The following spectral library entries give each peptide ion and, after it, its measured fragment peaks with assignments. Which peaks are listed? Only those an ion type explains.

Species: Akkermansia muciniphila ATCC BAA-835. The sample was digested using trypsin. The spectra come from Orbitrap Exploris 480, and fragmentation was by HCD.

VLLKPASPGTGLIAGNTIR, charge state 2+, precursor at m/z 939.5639
175.119 ... 2 [y1]
185.165 ... 6 [a2]
213.160 ... 28 [b2]
242.186 ... 28 [internal-LK]
256.130 ... 2 [internal-PAS]
326.244 ... 11 [b3]
355.271 ... 2 [internal-LLK]
384.224 ... 2 [internal-KPAS]
454.339 ... 3 [b4]
551.393 ... 2 [b5]
560.318 ... 1 [y5]
585.338 ... 3 [y12(2+)]
622.429 ... 2 [b6]
628.855 ... 1 [y13(2+)]
631.352 ... 3 [y6]
691.451 ... 1 [b7-H2O]
709.461 ... 5 [b7]
712.895 ... 9 [y15(2+)]
744.437 ... 2 [y7]
767.943 ... 1 [y16-H2O(2+)]
768.435 ... 2 [y16-NH3(2+)]
776.944 ... 19 [y16(2+)]
833.488 ... 6 [y17(2+)]
890.025 ... 2 [y18(2+)]
914.534 ... 2 [y9]
930.563 ... 2 [prec-H2O(2+)]
1072.609 ... 2 [y11]
1169.664 ... 25 [y12]
1256.696 ... 8 [y13]
1327.734 ... 5 [y14]
1406.782 ... 1 [y15-H2O]
1407.763 ... 2 [y15-NH3]
1424.787 ... 100 [y15]
1552.880 ... 3 [y16]
Match probability: 0.99

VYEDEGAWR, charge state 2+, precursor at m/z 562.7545
102.055 ... 3 [E immonium]
136.076 ... 63 [Y immonium]
158.092 ... 2 [y1-NH3]
159.092 ... 2 [W immonium]
175.119 ... 13 [y1]
235.144 ... 65 [a2]
263.139 ... 17 [b2]
265.118 ... 7 [internal-YE-CO]
293.113 ... 7 [internal-YE]
344.173 ... 4 [y2-NH3]
361.199 ... 5 [y2]
408.140 ... 3 [internal-YED]
432.235 ... 3 [y3]
489.257 ... 22 [y4]
513.218 ... 2 [y8(2+)]
600.289 ... 4 [y5-H2O]
618.300 ... 31 [y5]
733.327 ... 49 [y6]
844.360 ... 14 [y7-H2O]
862.370 ... 100 [y7]
1025.433 ... 39 [y8]
Match probability: 0.99

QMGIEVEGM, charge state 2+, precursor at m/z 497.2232
101.071 ... 4 [a1]
102.055 ... 38 [E immonium]
104.053 ... 31 [M immonium]
143.118 ... 12 [internal-GI-CO]
150.058 ... 100 [y1]
159.077 ... 24 [internal-EG-CO]
169.061 ... 5 [internal-EG-H2O]
171.113 ... 7 [internal-GI]
187.071 ... 5 [internal-EG]
189.069 ... 8 [y2-H2O]
201.124 ... 7 [internal-EV-CO]
207.080 ... 72 [y2]
211.108 ... 4 [internal-EV-H2O]
229.118 ... 9 [internal-EV]
232.113 ... 4 [a2]
243.079 ... 3 [b2-NH3]
243.134 ... 4 [internal-IE]
260.107 ... 10 [b2]
299.116 ... 4 [b3-H2O]
300.101 ... 7 [b3-NH3]
300.154 ... 11 [internal-GIE]
302.154 ... 5 [internal-MGI]
317.128 ... 13 [b3]
318.112 ... 11 [y3-H2O]
336.120 ... 3 [y3]
399.226 ... 5 [internal-GIEV]
402.218 ... 6 [a4]
412.202 ... 9 [b4-H2O]
413.186 ... 19 [b4-NH3]
430.212 ... 11 [b4]
431.197 ... 10 [internal-MGIE]
531.262 ... 4 [a5]
541.244 ... 22 [b5-H2O]
542.230 ... 15 [b5-NH3]
559.254 ... 22 [b5]
640.313 ... 10 [b6-H2O]
658.322 ... 12 [b6]
769.355 ... 7 [b7-H2O]
Match probability: 0.99